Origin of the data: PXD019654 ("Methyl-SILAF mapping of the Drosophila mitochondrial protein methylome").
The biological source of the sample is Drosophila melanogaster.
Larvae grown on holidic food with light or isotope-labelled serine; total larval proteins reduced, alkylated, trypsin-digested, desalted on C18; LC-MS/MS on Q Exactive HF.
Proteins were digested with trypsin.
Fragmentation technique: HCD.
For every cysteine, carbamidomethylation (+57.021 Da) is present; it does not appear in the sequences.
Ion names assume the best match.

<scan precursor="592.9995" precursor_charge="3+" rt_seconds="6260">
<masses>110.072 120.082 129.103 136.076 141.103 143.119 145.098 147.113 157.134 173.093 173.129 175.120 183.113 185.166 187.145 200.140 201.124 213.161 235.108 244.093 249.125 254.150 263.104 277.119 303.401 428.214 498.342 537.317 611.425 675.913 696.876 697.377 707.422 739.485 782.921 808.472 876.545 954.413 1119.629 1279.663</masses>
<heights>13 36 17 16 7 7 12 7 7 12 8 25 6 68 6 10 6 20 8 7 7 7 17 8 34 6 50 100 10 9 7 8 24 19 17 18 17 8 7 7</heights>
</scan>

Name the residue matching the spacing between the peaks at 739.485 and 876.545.
A difference of 137.060 is observed; it matches histidine (H), residue mass 137.059.

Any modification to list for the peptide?
No, none.

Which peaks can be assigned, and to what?
- a2, 185.17
- y4, 498.34
- y1, 175.12
- b2, 213.16
- y6, 739.49
- y7, 876.55
- y13^2, 782.92
- immonium H, 110.07
- y5, 611.43
- y11^2+i, 697.38
- y9, 1119.63
- b11, 1279.66
- y11^2, 696.88

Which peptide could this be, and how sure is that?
{"LVTALCNEHQIPLIR": "99%"}

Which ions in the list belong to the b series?
b2 and b11.